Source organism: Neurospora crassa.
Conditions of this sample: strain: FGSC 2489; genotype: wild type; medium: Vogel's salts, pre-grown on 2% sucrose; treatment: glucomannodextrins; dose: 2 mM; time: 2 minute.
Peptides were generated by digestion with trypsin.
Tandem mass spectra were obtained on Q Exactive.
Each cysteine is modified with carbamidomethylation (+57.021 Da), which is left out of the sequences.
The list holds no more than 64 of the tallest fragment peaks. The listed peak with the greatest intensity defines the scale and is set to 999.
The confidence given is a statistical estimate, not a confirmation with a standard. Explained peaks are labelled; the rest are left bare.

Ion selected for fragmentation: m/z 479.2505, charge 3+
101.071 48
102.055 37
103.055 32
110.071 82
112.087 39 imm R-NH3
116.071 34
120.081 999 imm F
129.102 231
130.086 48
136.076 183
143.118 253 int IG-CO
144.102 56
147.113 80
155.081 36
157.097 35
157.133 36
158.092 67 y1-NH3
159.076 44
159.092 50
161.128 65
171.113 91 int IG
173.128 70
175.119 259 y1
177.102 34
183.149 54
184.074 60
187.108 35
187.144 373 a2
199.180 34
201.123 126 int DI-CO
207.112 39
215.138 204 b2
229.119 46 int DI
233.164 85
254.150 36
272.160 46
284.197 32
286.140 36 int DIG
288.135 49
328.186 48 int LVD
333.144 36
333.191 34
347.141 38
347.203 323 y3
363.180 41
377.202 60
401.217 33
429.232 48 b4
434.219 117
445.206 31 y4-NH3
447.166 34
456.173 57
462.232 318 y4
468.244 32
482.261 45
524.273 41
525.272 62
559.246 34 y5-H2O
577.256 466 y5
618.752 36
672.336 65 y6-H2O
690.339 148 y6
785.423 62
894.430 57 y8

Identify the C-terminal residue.
It is arginine (R).

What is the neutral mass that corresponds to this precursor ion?
A neutral mass of 1434.730 Da follows from (m/z − 1.00728) × 3.

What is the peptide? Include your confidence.
TLVDIGFLDDTAR
Assignment confidence: 99%